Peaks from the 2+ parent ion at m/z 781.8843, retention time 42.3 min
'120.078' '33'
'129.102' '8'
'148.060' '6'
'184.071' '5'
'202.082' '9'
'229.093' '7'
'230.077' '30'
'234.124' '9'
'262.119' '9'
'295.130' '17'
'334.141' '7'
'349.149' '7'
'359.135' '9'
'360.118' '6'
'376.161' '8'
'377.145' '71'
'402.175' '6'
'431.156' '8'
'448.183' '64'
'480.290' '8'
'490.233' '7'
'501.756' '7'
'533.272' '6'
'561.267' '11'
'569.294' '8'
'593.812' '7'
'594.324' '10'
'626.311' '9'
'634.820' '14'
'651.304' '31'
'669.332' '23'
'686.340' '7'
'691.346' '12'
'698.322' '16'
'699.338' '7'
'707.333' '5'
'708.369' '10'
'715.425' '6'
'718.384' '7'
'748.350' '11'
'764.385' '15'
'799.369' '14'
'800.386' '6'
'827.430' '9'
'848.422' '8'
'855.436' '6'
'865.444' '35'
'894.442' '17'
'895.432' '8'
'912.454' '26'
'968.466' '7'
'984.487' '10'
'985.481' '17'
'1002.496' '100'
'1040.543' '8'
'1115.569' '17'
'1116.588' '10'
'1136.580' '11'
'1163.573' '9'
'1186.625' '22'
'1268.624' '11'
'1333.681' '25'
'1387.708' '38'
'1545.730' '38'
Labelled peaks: 120.08: F immonium, 148.06: y1, 202.08: a2, 229.09: int NN, 230.08: b2, 234.12: int NF-CO, 262.12: int NF, 295.13: y2, 334.14: int DFA, 349.15: a3, 359.14: b3-H2O, 360.12: b3-NH3, 376.16: int NNF, 377.15: b3, 431.16: b4-NH3, 448.18: b4, 480.29: int HTLK, 501.76: y8^2, 533.27: a5, 561.27: b5, 569.29: b10-NH3^2, 593.81: y10^2, 626.31: b11-NH3^2, 634.82: b11^2, 651.30: y5, 698.32: b6, 708.37: b12^2, 764.39: y6, 799.37: b7, 848.42: y7-NH3, 865.44: y7, 894.44: b8-H2O, 895.43: b8-NH3, 912.45: b8, 984.49: y8-H2O, 985.48: y8-NH3, 1002.50: y8, 1040.54: b9, 1115.57: y9, 1136.58: b10-H2O, 1186.63: y10, 1268.62: b11, 1333.68: y11
Top candidate: NDFAIHTLKNNFE
Certainty: very strong, 99%
Calculated mass: 1561.7525 Da
Explained intensity: 77%
Bond coverage: 10 of 12
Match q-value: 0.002
Taxon: Homo sapiens
Precursor neutral mass: 1561.754 Da
Order not shown by the fragments: N1-D2

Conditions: Material from Homo sapiens was analysed. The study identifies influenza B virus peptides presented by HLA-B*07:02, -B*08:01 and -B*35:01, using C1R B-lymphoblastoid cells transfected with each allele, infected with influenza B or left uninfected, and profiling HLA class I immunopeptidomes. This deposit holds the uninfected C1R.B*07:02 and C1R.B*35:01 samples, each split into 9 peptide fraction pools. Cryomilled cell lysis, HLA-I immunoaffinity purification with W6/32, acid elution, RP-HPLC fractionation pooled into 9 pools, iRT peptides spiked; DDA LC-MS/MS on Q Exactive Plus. Recorded for this sample: strain: C1R.B*07:02; material: B-lymphoblastoid cells; genotype: transfected with HLA-B*07:02; treatment: uninfected; extract: HLA class I peptides immunopurified with W6/32 antibody; fraction: pool 9. Note that the peptides were measured with no protease digestion.